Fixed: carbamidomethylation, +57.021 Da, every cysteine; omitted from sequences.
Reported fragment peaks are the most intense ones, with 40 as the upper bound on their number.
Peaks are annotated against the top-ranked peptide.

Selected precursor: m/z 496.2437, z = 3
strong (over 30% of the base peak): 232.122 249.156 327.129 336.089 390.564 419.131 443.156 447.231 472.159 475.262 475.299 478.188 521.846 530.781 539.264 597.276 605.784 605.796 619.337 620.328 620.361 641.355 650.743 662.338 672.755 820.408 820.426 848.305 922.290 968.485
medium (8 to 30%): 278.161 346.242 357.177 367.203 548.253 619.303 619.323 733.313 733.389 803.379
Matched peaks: {"y3+ +AKK": 346.242, "y6+ +SGE": 619.337, "y7+ +N": 733.389, "y8+ +S": 820.408, "y11++ +DQF": 605.784, "y8-NH3+": 803.379, "y10-H2O++": 539.264, "y11-NH3++": 597.276, "a2+": 249.156, "internal IDQ": 357.177, "internal DQFS": 478.188}
Interpretation: YIDQFSNSGEAKK (confidence 99%)
Modifications: none | Molecular formula: C65H99N17O23 | Monoisotopic mass: 1485.7100 Da | Share of listed intensity explained: 34% | From protein: PAC2 family protein (NEF87_002669, A0ABY6HV02) | Position in protein: 169-181 | Taxon: Candidatus Lokiarchaeum | Order not fixed by the main ion series: Y1-I2, D3-F5, S8-E10, A11-K13

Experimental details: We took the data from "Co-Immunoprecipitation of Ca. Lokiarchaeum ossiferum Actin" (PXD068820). The sample comes from Candidatus Lokiarchaeum ossiferum. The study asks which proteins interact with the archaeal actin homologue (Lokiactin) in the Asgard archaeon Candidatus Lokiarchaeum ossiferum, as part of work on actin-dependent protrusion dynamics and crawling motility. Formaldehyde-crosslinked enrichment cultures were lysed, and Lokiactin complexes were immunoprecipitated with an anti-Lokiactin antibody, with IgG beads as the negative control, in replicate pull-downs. Conditions of this sample: material: formaldehyde-crosslinked cell lysate; treatment: IgG beads (control); extract: immunoprecipitation, on-bead digest. Protease used: trypsin. Mass spectrometer used: timsTOF HT.